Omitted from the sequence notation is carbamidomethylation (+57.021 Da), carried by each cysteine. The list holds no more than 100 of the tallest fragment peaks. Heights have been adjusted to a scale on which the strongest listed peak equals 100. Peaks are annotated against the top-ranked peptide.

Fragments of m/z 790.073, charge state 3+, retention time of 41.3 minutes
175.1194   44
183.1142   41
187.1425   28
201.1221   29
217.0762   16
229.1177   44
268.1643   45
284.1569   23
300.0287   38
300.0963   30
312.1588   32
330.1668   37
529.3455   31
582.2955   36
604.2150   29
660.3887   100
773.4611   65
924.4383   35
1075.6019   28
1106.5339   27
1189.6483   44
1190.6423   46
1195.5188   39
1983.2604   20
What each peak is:
  175.1194 y1
  201.1221 a2
  229.1177 b2
  312.1588 b3-H2O
  330.1668 b3
  529.3455 y4
  660.3887 y5
  773.4611 y6
  1189.6483 y10
  1190.6423 y10 isotope
Proposed peptide: LDTLNEDSYKDSTLIMQLLR [90%]
Modifications: none
Molecular formula: C102H170N26O36S
Share of listed intensity explained: 52%
Termini: one end was not made by the enzyme

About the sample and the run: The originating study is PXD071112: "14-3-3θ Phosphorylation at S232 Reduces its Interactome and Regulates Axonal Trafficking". The specimen is from Mus musculus. Sample details: material: cerebral cortex; genotype: Cre control; sex: male; time: 3 months of age; extract: anti-14-3-3θ immunoprecipitation. The protease here was trypsin. Instrument used: LTQ Orbitrap Velos. Fragmentation used: HCD.